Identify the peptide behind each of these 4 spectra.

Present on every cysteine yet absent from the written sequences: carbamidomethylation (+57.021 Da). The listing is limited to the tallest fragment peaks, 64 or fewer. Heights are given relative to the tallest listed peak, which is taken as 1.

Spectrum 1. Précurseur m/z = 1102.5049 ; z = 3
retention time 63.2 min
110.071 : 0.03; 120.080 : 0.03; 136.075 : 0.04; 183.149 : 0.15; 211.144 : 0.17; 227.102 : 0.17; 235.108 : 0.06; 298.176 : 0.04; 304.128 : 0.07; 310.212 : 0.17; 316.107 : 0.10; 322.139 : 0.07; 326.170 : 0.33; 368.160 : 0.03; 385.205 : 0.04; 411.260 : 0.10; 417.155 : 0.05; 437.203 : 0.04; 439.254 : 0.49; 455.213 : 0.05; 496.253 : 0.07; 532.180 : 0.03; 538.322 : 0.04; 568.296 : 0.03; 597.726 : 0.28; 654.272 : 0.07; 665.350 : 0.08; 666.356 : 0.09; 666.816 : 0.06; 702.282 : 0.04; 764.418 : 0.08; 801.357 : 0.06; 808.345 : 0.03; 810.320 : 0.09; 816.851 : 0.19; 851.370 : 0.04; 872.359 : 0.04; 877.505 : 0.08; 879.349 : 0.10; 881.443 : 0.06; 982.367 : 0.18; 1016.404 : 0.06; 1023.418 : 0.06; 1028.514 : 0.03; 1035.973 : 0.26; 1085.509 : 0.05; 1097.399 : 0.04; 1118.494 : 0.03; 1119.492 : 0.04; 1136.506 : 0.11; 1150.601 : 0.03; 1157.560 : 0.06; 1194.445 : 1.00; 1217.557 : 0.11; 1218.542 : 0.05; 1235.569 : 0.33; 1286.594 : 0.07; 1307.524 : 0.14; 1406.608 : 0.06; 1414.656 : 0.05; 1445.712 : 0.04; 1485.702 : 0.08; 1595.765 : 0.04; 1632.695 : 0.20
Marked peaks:
316.107,y2
810.320,y6
982.367,y8
1097.399,y9
1194.445,y10
597.726,y10^2+
1307.524,y11
654.272,y11^2+
1406.608,y12
1632.695,y14
816.851,y14^2+
1035.973,y18^2+
1085.509,y19^2+
235.108,b2
322.139,b3
851.370,b7
1023.418,b9
1136.506,b10
1235.569,b11
1445.712,b13
872.359,y15-H2O^2+
304.128,b3-H2O
1118.494,b10-H2O
1217.557,b11-H2O
1218.542,b11-NH3
183.149,int. PI-CO
211.144,int. PI
227.102,int. EP
310.212,int. LVP
326.170,int. VEP
385.205,int. N(deam)GLV
417.155,int. CQQ
439.254,int. PIVE
455.213,int. VEPE
532.180,int. CQQN(deam)
665.350,int. PIVEPE
110.071,imm(H)
136.075,imm(Y)
1119.492,b10-H2O isotope
Best match: YASICQQN(deam)GLVPIVEPEVIPDGDHDLEHC
Conf.: firm
Monoisotopic mass: 3304.5016 Da; Intensity explained: 80%; Backbone bonds with an ion: 15 of 28

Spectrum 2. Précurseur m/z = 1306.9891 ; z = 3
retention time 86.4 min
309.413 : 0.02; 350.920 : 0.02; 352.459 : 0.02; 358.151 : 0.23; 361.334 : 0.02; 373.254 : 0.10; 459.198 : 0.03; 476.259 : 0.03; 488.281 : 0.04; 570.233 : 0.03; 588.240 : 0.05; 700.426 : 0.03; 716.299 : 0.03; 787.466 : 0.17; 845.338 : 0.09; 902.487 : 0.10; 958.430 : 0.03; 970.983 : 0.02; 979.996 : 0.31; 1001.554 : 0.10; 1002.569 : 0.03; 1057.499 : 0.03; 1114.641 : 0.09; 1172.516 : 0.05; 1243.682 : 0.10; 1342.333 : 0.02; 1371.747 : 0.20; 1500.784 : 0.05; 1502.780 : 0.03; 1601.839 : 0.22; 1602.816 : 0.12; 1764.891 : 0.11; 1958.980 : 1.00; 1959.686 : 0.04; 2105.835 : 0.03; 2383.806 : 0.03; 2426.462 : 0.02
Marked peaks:
373.254,y3
488.281,y4
700.426,y6
787.466,y7
902.487,y8
1001.554,y9
1114.641,y10
1243.682,y11
1371.747,y13
1500.784,y14
1601.839,y15
1764.891,y16
1958.980,y18
979.996,y18^2+
970.983,y18-H2O^2+
358.151,int. GHY
459.198,int. GHYT
Best match: RPDNFIFGQSGAGNNWAKGHYTEGAELVDSVLDVVR
Conf.: good
Monoisotopic mass: 3917.9085 Da; Intensity explained: 80%; Backbone bonds with an ion: 13 of 35

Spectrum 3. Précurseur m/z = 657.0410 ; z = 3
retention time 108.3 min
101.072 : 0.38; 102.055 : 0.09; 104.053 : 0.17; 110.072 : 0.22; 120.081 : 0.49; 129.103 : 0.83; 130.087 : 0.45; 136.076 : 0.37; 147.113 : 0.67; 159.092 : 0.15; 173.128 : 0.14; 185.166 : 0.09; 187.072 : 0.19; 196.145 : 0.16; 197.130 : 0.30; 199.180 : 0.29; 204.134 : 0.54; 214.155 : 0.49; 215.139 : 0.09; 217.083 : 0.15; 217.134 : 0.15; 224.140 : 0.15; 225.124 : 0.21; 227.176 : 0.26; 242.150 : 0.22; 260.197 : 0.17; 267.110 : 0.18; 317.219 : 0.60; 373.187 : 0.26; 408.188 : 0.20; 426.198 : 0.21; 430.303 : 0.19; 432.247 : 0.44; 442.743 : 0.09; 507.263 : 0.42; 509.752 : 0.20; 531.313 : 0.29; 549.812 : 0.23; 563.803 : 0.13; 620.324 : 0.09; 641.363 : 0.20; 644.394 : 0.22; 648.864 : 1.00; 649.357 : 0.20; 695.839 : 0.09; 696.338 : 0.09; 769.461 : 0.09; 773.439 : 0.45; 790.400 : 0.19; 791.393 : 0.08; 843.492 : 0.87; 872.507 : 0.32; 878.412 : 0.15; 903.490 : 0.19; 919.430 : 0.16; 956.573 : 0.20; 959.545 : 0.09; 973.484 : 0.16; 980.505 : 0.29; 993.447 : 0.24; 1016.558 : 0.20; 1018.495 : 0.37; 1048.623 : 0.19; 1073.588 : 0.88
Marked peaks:
147.113,y1
204.134,y2
317.219,y3
432.247,y4
531.313,y5
644.394,y6
773.439,y7
872.507,y8
959.545,y9
1016.558,y10
1073.588,y11
242.150,b3
129.103,y1-H2O
130.087,y1-NH3
648.864,y13-H2O^2+
649.357,y13-NH3^2+
224.140,b3-H2O
903.490,b19-NH3^2+
214.155,a3
187.072,int. AD
101.072,imm(Q)
102.055,imm(E)
Best match: VAAADVKQLGGSVELVDIGK
Conf.: firm
Monoisotopic mass: 1968.0892 Da; Intensity explained: 50%; Backbone bonds with an ion: 12 of 19

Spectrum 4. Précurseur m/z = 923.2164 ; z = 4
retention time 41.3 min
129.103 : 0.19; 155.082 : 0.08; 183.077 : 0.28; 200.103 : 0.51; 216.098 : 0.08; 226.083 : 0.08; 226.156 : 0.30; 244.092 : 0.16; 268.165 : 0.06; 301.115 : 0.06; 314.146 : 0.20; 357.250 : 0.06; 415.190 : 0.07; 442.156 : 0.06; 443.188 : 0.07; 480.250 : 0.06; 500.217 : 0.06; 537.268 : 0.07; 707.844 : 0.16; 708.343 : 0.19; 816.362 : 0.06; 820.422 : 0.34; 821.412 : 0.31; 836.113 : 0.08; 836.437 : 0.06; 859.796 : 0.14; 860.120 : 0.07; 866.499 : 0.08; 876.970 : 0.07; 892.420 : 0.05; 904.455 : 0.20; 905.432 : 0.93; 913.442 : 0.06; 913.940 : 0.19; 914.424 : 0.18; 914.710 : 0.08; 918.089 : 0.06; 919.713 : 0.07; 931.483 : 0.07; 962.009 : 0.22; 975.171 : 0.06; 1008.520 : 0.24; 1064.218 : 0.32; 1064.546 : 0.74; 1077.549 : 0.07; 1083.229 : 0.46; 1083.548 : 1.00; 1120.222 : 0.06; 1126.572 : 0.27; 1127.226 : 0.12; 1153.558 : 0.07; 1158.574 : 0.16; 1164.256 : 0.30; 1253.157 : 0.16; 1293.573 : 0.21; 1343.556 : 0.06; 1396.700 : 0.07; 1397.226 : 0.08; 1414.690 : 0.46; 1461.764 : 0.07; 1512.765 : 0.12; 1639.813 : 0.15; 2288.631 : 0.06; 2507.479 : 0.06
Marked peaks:
1414.690,y13
707.844,y13^2+
1639.813,y15
820.422,y15^2+
876.970,y16^2+
962.009,y18^2+
1253.157,y23^2+
1396.700,y26^2+
931.483,y26^3+
1064.218,y30^3+
1083.229,y31^3+
1164.256,y33^3+
200.103,b2
314.146,b3
443.188,b4
500.217,b5
183.077,b2-NH3
226.083,int. GGE-H2O
244.092,int. GGE
301.115,int. NEG
708.343,y13^2+ isotope
1064.546,y30^3+ isotope
Best match: AQNEGPATESEAPLKEDGLLPKPLSSGGEEEEKPR
Conf.: good
Monoisotopic mass: 3688.8068 Da; Intensity explained: 45%; Backbone bonds with an ion: 10 of 34

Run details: The origin of the sample is Homo sapiens. Fragmentation: HCD.